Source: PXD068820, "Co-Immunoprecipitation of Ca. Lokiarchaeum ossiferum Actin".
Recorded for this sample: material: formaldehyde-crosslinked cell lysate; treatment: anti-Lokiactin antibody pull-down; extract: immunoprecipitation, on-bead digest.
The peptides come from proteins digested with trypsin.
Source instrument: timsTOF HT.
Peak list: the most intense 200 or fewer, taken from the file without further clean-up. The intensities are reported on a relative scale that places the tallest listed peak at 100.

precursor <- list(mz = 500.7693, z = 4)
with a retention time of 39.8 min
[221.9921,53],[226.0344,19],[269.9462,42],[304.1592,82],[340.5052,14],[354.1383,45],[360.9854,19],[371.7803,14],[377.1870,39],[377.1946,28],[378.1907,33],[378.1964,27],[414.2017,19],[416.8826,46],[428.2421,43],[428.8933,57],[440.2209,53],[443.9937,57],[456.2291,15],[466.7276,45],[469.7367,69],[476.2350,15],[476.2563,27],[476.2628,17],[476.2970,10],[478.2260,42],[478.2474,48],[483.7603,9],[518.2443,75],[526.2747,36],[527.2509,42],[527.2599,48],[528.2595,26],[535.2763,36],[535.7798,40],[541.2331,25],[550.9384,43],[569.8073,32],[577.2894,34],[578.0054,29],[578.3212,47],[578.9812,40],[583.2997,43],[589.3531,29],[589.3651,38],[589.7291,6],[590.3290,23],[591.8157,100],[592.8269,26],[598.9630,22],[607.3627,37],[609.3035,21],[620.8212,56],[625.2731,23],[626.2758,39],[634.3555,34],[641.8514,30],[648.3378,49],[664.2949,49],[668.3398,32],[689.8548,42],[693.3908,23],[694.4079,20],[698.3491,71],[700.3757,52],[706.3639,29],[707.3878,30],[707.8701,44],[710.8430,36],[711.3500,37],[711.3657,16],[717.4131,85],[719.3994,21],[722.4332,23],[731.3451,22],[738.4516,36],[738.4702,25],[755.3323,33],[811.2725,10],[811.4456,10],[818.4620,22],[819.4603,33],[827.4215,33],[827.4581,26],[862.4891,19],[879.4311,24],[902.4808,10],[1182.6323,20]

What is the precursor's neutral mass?
1999.048 Da, which is the difference m/z − 1.00728 multiplied by 4.

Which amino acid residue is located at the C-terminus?
Arginine [R].

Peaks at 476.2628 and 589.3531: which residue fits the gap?
Between the peaks lies a gap of 113.0903, matching leucine or isoleucine (L/I), for which the residue mass is 113.0841.

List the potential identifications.
- REQGKVEQNITQLVMAR: near certain

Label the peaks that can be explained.
| m/z | ion |
|---|---|
| 591.8157 | b10 2+ |
| 717.4131 | y6 |
| 469.7367 | b8-NH3 2+ |
| 700.3757 | y6-NH3 |
| 478.2474 | b8 2+ |
| 578.3212 | y10-H2O 2+ |
| 583.2997 | b10-NH3 2+ |
| 535.7798 | b9 2+ isotope |
| 526.2747 | b9-H2O 2+ |
| 535.2763 | b9 2+ |
| 827.4215 | b7 |
| 589.3531 | y5 |
| 706.3639 | b12 2+ |
| 377.1946 | y3 |
| 818.4620 | y7 |
| 1182.6323 | b10 |
| 414.2017 | b3 |
| 476.2628 | y4 |